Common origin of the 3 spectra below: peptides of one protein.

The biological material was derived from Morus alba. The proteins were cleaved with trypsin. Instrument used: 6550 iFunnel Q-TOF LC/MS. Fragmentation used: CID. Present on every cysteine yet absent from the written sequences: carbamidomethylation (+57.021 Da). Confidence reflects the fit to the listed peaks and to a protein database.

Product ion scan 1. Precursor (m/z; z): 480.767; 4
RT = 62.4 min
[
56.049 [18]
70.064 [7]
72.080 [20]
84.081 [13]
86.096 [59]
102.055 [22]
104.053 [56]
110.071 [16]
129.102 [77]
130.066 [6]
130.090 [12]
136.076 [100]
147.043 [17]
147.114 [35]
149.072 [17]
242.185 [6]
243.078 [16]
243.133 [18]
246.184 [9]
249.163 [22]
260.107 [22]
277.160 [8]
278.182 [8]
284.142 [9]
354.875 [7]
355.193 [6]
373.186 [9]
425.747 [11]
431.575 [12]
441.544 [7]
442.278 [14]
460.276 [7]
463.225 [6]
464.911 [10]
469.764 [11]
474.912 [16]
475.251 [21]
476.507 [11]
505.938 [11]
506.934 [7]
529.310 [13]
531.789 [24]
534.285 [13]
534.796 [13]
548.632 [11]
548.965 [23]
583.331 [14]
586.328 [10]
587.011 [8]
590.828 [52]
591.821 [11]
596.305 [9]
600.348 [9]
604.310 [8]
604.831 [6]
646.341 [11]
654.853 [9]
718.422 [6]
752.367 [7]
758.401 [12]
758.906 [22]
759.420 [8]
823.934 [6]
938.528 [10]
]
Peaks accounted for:
ion	m/z
y1 +K	147.114
y2 +V	246.184
y4 +PW	529.310
y5 +A	600.348
y7 2+ +HI	425.747
y9 2+ +PD	531.789
y10 2+ +E	596.305
y13 2+ +PNL	758.401
y13 3+	505.938
y14 3+ +K	548.632
y15 3+ +L	586.328
b10 2+	604.310
y1-H2O	129.102
y5-NH3	583.331
a2	249.163
p-NH3 4+	476.507
internal PDHI	463.225
imm P	70.064
imm V	72.080
imm K-NH3	84.081
imm L/I	86.096
imm E	102.055
imm H	110.071
imm Y	136.076
Call: YLKPNLEPDHIAPWVK
How sure: near certain
Other candidates: none

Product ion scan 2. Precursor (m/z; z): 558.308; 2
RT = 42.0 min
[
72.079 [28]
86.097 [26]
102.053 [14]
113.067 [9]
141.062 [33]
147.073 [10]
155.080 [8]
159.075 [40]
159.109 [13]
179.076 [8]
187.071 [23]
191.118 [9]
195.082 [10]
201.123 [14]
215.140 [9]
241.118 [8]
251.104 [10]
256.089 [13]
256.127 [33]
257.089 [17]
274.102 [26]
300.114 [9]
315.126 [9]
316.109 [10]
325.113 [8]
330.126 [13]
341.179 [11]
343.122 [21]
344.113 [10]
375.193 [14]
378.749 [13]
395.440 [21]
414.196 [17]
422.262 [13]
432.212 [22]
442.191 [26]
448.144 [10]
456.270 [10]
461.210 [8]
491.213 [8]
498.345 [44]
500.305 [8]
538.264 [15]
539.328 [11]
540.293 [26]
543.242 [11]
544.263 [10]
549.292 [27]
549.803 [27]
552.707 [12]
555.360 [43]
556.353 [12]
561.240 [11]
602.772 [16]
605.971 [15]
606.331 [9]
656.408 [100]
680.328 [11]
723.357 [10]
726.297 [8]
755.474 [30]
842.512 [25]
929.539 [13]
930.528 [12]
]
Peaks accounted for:
ion	m/z
y5	555.360
y6 +T	656.408
y7 +V	755.474
y8 +S	842.512
y9 +S	929.539
b2 +GE	187.071
b3 +S	274.102
y9-H2O 2+	456.270
b3-H2O	256.089
b4-H2O	343.122
b5-H2O	442.191
b6-H2O	543.242
a2	159.075
internal GP	155.080
internal VT	201.123
internal TGP	256.127
imm V	72.079
imm L/I	86.097
Call: GESSVTGPLIR
How sure: near certain
Other candidates: none

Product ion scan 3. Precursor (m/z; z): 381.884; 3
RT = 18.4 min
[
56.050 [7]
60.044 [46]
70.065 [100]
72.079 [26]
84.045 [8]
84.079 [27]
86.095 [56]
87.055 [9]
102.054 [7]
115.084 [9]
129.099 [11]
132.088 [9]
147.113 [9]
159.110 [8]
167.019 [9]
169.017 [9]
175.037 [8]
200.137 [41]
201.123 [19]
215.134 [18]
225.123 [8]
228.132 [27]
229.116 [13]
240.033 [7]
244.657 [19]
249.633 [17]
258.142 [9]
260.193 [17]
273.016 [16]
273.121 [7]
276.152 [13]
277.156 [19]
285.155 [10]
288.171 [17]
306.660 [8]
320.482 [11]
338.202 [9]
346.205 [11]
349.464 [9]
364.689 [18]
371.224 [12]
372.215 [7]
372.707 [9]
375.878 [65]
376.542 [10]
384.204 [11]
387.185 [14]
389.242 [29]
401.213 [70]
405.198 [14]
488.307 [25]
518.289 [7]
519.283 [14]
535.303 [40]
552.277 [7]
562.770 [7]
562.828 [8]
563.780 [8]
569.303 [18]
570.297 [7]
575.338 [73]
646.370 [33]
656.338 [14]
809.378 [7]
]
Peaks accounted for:
ion	m/z
y1 +K	147.113
y2 +I	260.193
y3 +E	389.242
y4 +V	488.307
y4 2+	244.657
y5 +S	575.338
y5 2+	288.171
y6 +A	646.370
y7 2+ +P	372.215
b4	401.213
b5 2+ +P	249.633
b6 +A	569.303
b6 2+	285.155
b7 +S	656.338
y3-H2O	371.224
b6-NH3	552.277
b6-H2O 2+	276.152
p-H2O 3+	375.878
internal VE-CO	201.123
internal VE	229.116
internal ASV	258.142
internal QSG	273.121
internal ASVE	387.185
imm S	60.044
imm P	70.065
imm V	72.079
imm E-H2O	84.045
imm K-NH3	84.079
imm L/I	86.095
imm E	102.054
Call: KQSGPASVEIK
How sure: near certain
Other candidates: none

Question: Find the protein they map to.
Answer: Protein disulfide-isomerase (L484_013361, W9R743, Morus notabilis).

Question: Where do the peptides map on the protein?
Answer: KQSGPASVEIK (137-147), GESSVTGPLIR (203-213), YLKPNLEPDHIAPWVK (336-351).

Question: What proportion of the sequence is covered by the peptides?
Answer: 38/502 residues (8%).